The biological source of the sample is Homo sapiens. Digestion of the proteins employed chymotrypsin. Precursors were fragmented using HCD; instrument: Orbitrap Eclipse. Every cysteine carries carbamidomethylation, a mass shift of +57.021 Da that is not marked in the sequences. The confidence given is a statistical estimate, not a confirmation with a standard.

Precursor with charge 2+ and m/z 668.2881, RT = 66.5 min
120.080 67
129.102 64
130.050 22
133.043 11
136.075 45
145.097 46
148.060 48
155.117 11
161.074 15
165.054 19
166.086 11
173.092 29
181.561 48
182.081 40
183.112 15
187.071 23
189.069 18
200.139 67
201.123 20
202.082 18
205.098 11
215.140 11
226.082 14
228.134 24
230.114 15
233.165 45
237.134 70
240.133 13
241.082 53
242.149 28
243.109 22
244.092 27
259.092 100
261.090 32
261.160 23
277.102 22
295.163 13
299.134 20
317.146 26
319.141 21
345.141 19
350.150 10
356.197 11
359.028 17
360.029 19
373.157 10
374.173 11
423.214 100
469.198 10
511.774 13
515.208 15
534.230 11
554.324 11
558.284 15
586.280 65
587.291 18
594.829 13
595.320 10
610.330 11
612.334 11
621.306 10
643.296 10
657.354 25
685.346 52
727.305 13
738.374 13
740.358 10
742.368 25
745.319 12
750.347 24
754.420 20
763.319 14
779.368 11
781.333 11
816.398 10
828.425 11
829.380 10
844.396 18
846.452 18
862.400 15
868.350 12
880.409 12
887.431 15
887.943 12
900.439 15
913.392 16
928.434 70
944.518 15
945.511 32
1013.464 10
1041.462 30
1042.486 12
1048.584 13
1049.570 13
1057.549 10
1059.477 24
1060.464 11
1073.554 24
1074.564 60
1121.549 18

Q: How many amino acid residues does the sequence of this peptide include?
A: Residues: 11.

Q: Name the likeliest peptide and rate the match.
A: VHWYVGEGMEE, confident

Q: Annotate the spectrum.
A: y1-H2O+ 130.050, imm(Y) 136.075, y1+ 148.060, internal GEG-H2O 226.082, b2+ 237.134, internal GEG 244.092, y2-H2O+ 259.092, y2+ 277.102, b3+ 423.214, a4+ 558.284, b4+ 586.280, a5+ 657.354, b5+ 685.346, b6+ 742.368, a8+ 900.439, b8+ 928.434, b9-H2O+ 1041.462, b9+ 1059.477

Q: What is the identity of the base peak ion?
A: m/z 423.214 is b3+: the first 3 residues (VHW), charge 1+.

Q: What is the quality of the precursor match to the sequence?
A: That is an error of +1.1 ppm, since the calculated m/z is 668.2873.

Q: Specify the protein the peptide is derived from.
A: Tubulin alpha-1A chain (TUBA1A, Q71U36), residues 405 to 415; the same sequence is also encoded elsewhere (other genes: 6).